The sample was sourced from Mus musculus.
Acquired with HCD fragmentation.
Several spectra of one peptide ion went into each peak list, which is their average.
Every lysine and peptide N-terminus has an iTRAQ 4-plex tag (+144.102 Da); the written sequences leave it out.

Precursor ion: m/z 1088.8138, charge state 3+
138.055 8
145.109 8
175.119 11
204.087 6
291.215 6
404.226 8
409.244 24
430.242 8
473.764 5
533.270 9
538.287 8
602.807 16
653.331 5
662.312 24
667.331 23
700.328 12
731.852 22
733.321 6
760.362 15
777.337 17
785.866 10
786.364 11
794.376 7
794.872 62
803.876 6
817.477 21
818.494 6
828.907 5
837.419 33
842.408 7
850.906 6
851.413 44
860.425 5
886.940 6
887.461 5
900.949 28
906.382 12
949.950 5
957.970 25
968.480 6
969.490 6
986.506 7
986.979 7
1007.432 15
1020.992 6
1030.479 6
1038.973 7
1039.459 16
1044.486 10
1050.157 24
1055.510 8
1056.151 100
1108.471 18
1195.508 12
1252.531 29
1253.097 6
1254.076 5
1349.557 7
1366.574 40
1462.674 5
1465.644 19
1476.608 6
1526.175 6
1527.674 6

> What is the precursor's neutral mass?
3263.420 Da, found by subtracting 1.00728 from the m/z and multiplying the difference by 3.

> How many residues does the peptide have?
25 residues long.

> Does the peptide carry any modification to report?
Yes, phosphorylation on S11.

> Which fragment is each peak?
145.109: whole tag
175.119: y1+
404.226: y3+
409.244: b4++
473.764: b5++
533.270: y4+
538.287: b6++
602.807: b7++
662.312: y5+
667.331: b8++
731.852: b9++
733.321: y13++
760.362: b10++
777.337: y6+
794.872: b11-H3PO4++
817.477: b4+
818.494: b4+ isotope
851.413: b12-H3PO4++
900.949: b13-H3PO4++
906.382: y7+
957.970: b14-H3PO4++
1007.432: y8+
1056.151: parent-H3PO4+++
1108.471: y9+
1195.508: y10+
1252.531: y11+
1349.557: y12-NH3+
1366.574: y12+
1465.644: y13+

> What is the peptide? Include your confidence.
KREDEEEEEGS[Phospho]IVNGSTTEDEEQTR
Confidence: 0.99
Other possibilities: none close